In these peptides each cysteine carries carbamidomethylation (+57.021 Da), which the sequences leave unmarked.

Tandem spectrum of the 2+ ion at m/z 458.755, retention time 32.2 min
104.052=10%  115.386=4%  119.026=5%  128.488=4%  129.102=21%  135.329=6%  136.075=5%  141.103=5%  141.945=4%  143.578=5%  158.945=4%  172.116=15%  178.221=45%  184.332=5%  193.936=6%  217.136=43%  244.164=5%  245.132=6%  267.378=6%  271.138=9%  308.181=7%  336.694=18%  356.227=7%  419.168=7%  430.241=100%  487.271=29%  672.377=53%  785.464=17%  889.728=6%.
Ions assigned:
y4: 430.241
y5: 672.377
y5^2: 336.694
y6: 785.464
b2: 245.132
b3: 487.271
a2: 217.136
int. LK(gg): 356.227
imm. M: 104.052
Assignment: MLK(gg)PTGR, probability 90%
Mods: a diglycine remnant of ubiquitin on K3
Elemental formula: C38H69N13O11S
Theoretical neutral mass: 915.4960 Da
Backbone bonds with an ion: 3 of 6
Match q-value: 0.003
Measured neutral mass: 915.495 Da
Stretches of unproven order: P4-R7

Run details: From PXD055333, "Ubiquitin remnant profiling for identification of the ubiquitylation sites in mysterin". The material is from Homo sapiens. The sample was digested using trypsin. Recorded with HCD fragmentation (instrument: Orbitrap Fusion Lumos).